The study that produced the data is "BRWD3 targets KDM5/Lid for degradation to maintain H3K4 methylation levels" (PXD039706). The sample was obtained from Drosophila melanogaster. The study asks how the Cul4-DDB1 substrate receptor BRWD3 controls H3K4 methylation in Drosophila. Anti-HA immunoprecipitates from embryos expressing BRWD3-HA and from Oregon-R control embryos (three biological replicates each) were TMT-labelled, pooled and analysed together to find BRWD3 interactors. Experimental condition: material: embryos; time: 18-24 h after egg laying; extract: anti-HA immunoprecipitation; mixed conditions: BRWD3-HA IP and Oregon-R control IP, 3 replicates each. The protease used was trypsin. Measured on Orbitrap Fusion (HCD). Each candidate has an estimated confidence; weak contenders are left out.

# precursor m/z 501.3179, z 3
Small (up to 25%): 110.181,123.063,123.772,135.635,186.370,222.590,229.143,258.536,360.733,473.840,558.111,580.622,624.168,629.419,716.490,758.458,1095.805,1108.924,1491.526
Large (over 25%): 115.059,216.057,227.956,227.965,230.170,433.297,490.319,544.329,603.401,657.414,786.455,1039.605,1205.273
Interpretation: [TMT6plex]-SLNIELIGGK[TMT6plex] 99%
Precursor mass error: +2.5 ppm
Bonds covered: 6 of 9
Observed mass: 1500.932 Da
Order not fixed by the main ion series: S1-N3, G9-K10
Annotated peaks:
y_2	433.30
y_3	490.32
y_4	603.40
y_5	716.49
b_3	544.33
b_4	657.41
b_5	786.46
a_4	629.42
a_5	758.46
intact tag	230.17